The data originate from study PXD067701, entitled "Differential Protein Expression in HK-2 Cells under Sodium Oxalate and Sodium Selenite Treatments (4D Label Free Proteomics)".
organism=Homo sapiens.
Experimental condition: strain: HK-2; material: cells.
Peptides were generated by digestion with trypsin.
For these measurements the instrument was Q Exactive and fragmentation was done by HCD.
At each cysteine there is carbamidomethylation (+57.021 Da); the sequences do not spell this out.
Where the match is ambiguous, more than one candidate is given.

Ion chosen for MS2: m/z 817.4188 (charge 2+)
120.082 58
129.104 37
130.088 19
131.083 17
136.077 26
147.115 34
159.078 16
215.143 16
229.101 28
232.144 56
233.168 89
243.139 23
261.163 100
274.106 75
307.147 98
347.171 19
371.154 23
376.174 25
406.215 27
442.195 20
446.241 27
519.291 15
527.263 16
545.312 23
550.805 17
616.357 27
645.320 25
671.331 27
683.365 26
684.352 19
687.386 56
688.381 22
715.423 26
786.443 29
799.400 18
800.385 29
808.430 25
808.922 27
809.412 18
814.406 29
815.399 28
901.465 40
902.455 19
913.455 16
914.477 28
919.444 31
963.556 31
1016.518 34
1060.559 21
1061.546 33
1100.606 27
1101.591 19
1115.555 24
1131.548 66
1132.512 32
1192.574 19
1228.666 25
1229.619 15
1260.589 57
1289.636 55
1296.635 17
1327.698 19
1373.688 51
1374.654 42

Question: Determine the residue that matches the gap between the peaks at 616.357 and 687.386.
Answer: Delta = 71.029; match: alanine (A) (residue mass 71.037).

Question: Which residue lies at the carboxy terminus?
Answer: That is arginine (R).

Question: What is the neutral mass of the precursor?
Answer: 1632.823 Da, where the mass equals 2 times (m/z − 1.00728).

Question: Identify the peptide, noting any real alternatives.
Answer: IFLEDDDVAAVVDGR
Assignment confidence: 99%
Not ruled out: none found

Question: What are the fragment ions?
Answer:
120.08: F immonium
232.14: y2
233.17: a2
261.16: b2
347.17: y3
446.24: y4
545.31: y5
616.36: y6
687.39: y7
786.44: y8
901.47: y9
1016.52: y10
1131.55: y11
1260.59: y12
1373.69: y13

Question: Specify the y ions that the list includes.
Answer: y2, y3, y4, y5, y6, y7, y8, y9, y10, y11, y12 and y13.